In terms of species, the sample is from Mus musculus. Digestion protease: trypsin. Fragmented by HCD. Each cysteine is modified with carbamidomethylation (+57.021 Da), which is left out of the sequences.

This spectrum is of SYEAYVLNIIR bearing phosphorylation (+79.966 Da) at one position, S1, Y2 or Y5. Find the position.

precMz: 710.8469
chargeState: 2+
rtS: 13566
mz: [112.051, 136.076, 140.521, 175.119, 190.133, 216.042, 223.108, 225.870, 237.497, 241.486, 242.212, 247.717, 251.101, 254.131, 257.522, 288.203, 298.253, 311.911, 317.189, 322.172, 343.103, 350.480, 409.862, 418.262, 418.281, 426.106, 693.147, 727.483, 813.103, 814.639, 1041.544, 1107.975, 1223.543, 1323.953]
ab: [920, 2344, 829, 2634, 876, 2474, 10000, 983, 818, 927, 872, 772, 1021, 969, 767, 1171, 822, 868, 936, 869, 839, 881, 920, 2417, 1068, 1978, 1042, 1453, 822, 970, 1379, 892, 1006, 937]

It sits on Y5: SYEAY[Phospho]VLNIIR. The observation of b2 at 251.101 and y8 at 1041.544 is consistent with Y5 and inconsistent with Y2. On the basis of b2 at 251.101 and y8 at 1041.544, the site that fits is Y5, not S1.

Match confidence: 0.99
Ion assignments: 175.119: y1; 288.203: y2; 727.483: y6; 1041.544: y8; 251.101: b2; 223.108: a2; 343.103: int(Y[Phospho]V); 136.076: imm(Y); 216.042: imm(Y(ph))